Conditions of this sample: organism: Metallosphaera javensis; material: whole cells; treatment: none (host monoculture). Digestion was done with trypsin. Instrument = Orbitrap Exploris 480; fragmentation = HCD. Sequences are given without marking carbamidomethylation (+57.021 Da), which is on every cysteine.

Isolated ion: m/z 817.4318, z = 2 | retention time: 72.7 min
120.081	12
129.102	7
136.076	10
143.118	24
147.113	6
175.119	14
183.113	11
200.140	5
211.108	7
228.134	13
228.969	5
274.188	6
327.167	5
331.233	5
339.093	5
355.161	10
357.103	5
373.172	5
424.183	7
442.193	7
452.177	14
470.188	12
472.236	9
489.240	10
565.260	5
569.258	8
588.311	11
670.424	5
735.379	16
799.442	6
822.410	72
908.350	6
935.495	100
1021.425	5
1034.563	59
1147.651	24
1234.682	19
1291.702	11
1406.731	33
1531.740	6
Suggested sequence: LNN[Deamidated]GSLVVSFLNAER, very high, 99%
Modifications: deamidation on N3
Chemical formula: C71H116N20O24
Matched intensity: 54%
Bond coverage: 8 of 14
Measured neutral mass: 1632.849 Da
Order taken from the database: L1-N2, V8-L11, N12-E14
Fragment annotation:
  120.08 imm F
  175.12 y1
  200.14 a2
  211.11 b2-NH3
  228.13 b2
  373.17 internal N[Deamidated]GSL
  470.19 b5-NH3
  489.24 y4
  935.50 y8
  1034.56 y9
  1147.65 y10
  1234.68 y11
  1291.70 y12
  1406.73 y13